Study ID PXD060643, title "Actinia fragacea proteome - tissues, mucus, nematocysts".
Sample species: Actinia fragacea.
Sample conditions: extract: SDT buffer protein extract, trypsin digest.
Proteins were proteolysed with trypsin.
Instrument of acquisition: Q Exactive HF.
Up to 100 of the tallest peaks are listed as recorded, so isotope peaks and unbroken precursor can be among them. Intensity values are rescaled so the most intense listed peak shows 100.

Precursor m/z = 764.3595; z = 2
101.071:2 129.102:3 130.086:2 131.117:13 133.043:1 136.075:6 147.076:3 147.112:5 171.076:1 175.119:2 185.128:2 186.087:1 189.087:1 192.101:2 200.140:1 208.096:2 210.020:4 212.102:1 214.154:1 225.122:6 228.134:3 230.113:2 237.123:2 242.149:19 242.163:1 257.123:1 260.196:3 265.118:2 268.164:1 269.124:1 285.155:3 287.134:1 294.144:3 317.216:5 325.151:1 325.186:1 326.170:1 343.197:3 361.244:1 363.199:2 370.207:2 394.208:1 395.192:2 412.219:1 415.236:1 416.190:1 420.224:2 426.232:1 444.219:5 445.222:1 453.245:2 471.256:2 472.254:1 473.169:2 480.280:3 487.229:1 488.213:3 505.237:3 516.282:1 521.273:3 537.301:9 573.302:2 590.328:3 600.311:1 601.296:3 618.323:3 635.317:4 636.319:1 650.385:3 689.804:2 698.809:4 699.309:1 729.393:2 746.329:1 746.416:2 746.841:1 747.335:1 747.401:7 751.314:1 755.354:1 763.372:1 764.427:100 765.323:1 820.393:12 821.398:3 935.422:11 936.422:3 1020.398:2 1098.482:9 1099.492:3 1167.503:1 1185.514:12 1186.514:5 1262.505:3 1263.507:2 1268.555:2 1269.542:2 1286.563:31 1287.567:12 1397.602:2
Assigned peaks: 147.112: y1 +K, 260.196: y2 +L, 361.244: y3 +T, 521.273: y4 +C[Carbamidomethyl], 635.317: y5 +N, 820.393: y7 +GQ, 935.422: y8 +D, 1098.482: y9 +Y, 1185.514: y10 +S, 1286.563: y11 +T, 242.149: b2 +IQ, 343.197: b3 +T, 129.102: y1-H2O, 130.086: y1-NH3, 1167.503: y10-H2O, 1268.555: y11-H2O, 1269.542: y11-NH3, 1397.602: y12-NH3, 698.809: y12-H2O++, 225.122: b2-NH3, 325.186: b3-H2O, 326.170: b3-NH3, 412.219: b4-H2O, 214.154: a2, 755.354: parent-H2O++, 171.076: int(TS-H2O), 186.087: int(GQ), 189.087: int(TS), 212.102: int(QT-H2O), 230.113: int(QT), 101.071: immonium Q, 133.043: immonium C(cam), 136.075: immonium Y, 636.319: y5 iso1, 699.309: y12-H2O++ iso1, 821.398: y7 iso1, 936.422: y8 iso1, 1099.492: y9 iso1, 1186.514: y10 iso1, 1287.567: y11 iso1
Candidates:
* IQTSYDGQNC[Carbamidomethyl]TLK: very strong, 99%
Calculated monoisotopic mass: 1526.7035 Da
Share of listed intensity explained: 43%
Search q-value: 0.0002
From protein: Titin-like isoform X3 (LOC116288075, A0A6P8HDK5)
Precursor neutral mass: 1526.704 Da